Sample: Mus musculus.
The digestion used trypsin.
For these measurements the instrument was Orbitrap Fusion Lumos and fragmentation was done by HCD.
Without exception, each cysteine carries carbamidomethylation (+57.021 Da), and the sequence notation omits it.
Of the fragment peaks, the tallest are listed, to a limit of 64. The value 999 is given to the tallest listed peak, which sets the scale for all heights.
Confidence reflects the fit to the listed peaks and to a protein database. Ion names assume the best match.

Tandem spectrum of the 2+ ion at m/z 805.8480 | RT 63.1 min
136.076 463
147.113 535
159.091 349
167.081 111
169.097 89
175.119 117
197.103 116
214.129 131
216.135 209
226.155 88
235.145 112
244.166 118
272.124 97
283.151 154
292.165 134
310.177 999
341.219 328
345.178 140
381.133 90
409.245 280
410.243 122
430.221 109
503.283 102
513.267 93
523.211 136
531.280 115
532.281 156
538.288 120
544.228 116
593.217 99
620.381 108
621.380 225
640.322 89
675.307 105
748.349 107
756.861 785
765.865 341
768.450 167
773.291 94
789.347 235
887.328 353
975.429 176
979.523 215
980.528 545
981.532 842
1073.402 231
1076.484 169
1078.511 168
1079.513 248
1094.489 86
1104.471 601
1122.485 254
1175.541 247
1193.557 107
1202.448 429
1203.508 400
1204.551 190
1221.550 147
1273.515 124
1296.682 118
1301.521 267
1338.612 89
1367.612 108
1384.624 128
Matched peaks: y1 147.113, y2 310.177, y3 409.245, y4 538.288, b2 214.129, b3 381.133, b6 773.291, b7 887.328, b8 1073.402, b9 1202.448, b10 1301.521, y2-H2O 292.165, b2-NH3 197.103, b3-H3PO4 283.151, b4-H3PO4 430.221, b6-H3PO4 675.307, b7-H3PO4 789.347, b8-H3PO4 975.429, b9-H3PO4 1104.471, b9-NH3^2+ 593.217, a10 1273.515, p-H3PO4^2+ 756.861, imm. Y 136.076, imm. W 159.091
Leading candidate: GRS(ph)FMNNWEVYK (prob. 99%)
Chemical formula: C69H100N19O22PS; Share of listed intensity explained: 49%; Bonds covered: 8 of 11; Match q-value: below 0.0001; Organism: Mus musculus; Observed mass: 1609.681 Da